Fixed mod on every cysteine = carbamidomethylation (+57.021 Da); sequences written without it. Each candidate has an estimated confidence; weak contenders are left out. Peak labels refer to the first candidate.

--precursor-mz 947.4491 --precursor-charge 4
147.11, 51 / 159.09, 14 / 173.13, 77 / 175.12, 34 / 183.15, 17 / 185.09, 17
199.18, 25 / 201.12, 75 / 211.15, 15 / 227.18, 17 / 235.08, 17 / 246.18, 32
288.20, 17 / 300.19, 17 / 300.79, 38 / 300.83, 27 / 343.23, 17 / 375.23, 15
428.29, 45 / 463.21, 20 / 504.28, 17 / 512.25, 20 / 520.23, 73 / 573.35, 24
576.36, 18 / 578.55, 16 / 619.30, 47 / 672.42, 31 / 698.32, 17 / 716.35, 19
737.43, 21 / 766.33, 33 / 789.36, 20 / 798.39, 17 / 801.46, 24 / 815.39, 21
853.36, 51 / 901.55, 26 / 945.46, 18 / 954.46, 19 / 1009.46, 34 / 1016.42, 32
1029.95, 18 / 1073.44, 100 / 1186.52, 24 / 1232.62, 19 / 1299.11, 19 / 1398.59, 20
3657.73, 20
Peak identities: {"159.09": "imm(W)", "175.12": "y1", "463.21": "y3", "512.25": "b6-H2O", "520.23": "y4", "619.30": "y5", "698.32": "b7-H2O", "716.35": "b7", "766.33": "y6", "789.36": "y7-CH4SO", "798.39": "b8-NH3", "815.39": "b8", "853.36": "y7", "954.46": "b10-NH3", "1016.42": "y8", "1073.44": "y9", "1186.52": "y10"}
Call: GTNTGVWVGVSGSEASEALSRDPETLLGYSM[+15.9949]VGCQR, high
Chemical formula: C158H252N46O58S2
Share of listed intensity explained: 40%
Cleavages seen: 11 of 35
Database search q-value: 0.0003
From protein: Fatty acid synthase (Fasn, P12785)
Protein positions: 102-137
Taxon: Rattus norvegicus
Order not shown by the fragments: G1-W7, G9-L26, C34-Q35

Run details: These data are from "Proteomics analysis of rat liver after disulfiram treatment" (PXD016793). The analysed material came from Rattus norvegicus. The sample: strain: Sprague-Dawley; material: liver; treatment: none (standard diet alone); dose: 0 mg/kg body weight; medium: standard diet; time: 12 weeks. Proteins were subjected to digestion with trypsin. Instrument: Q Exactive (fragmentation by HCD).